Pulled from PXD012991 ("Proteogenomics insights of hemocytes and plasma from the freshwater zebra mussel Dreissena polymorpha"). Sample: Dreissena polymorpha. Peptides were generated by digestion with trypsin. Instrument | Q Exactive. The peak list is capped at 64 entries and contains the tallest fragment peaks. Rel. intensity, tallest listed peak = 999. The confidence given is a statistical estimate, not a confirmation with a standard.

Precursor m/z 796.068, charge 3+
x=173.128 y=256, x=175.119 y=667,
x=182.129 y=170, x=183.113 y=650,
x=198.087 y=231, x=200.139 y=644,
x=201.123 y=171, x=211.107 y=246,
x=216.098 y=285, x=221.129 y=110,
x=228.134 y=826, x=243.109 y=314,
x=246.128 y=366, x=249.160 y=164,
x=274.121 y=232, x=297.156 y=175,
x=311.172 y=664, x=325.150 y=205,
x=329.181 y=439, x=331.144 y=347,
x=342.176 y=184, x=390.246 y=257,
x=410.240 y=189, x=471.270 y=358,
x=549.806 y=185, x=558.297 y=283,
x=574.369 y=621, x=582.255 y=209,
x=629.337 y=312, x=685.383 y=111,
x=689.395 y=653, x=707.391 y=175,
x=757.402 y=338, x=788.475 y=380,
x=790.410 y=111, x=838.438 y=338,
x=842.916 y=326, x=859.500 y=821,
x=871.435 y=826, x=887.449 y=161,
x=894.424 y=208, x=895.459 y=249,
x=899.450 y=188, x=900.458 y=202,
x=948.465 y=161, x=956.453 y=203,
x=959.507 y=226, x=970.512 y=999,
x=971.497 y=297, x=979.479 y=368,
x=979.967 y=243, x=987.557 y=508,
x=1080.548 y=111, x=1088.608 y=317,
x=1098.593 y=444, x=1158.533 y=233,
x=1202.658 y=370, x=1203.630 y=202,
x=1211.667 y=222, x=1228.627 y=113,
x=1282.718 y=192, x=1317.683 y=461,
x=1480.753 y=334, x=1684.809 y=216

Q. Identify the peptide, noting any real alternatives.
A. [Gln->pyro-Glu]-QVNQELFDM[Oxidation]ALKVNQASPAQR
Probability correct: 99%

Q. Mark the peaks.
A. 175.119 -> y1; 183.113 -> a2; 211.107 -> b2; 297.156 -> a3; 325.150 -> b3; 342.176 -> int VNQ; 471.270 -> y4; 549.806 -> y10^2; 558.297 -> y5; 582.255 -> b5; 629.337 -> y6; 757.402 -> y7; 871.435 -> y8; 970.512 -> y9; 1098.593 -> y10; 1211.667 -> y11; 1282.718 -> y12

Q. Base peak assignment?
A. The signal at m/z 970.512 is annotated y9: the last 9 residues (VNQASPAQR), charge 1+.

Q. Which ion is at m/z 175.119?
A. Identity of m/z 175.119: y1 - the last residue (R), charge 1+.

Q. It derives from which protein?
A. Alpha-macroglobulin receptor-binding domain-containing protein (DPMN_187016, A0A9D4DN83), residues 245 to 265.